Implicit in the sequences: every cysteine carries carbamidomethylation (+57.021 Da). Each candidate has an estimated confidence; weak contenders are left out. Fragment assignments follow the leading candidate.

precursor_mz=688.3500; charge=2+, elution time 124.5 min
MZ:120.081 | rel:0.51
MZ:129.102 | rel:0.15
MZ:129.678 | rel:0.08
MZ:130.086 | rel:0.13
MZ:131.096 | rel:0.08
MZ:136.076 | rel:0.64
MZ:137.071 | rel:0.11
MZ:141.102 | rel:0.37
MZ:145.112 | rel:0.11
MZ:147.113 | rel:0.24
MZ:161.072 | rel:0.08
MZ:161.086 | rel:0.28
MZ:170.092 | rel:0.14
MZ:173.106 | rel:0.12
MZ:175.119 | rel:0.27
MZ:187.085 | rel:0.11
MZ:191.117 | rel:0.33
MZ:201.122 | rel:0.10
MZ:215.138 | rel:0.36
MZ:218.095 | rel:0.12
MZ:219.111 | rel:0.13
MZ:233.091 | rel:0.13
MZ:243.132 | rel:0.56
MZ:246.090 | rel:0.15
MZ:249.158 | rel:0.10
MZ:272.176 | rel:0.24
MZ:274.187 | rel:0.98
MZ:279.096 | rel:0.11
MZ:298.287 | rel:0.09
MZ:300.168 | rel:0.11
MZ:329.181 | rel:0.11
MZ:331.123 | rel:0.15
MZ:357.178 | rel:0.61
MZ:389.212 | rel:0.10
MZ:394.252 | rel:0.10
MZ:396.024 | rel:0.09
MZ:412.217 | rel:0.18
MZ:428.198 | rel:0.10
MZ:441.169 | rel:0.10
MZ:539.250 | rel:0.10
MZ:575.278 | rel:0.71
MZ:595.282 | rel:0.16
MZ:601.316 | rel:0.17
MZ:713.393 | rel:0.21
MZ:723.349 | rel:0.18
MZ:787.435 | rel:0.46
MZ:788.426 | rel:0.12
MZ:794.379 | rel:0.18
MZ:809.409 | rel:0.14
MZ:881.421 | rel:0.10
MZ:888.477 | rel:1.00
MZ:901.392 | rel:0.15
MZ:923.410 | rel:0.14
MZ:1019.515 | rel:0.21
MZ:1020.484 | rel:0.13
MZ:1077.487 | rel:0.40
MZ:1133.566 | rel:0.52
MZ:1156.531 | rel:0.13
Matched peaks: y1+ at 175.12, y2+ at 274.19, y3+ at 389.21, y5+ at 575.28, y7+ at 787.44, y8+ at 888.48, y9+ at 1019.52, y10+ at 1133.57, b2+ at 243.13, b3+ at 357.18, a2+ at 215.14, a3+ at 329.18, TV internal at 201.12, NM-CO internal at 218.10, NM internal at 246.09
Proposed sequence: IENMTVLGEDVR [99%]
Modified residues: none
Precursor mass error: +3.0 ppm
Cleavages seen: 8 of 11
Order not fixed by the main ion series: I1-E2, V6-L7, G8-E9

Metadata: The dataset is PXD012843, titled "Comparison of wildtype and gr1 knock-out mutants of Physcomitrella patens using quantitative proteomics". Source organism: Physcomitrium patens. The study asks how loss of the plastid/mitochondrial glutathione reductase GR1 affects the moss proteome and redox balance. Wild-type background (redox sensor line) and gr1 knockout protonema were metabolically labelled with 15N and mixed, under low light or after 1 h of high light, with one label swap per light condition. Sample details: material: protonema; treatment: high light; time: 1 h; mixed genotypes: wild type background (plastid roGFP2 sensor line) and gr1 knockout. The peptides result from digestion with trypsin. Instrument: Q Exactive (fragmentation by HCD).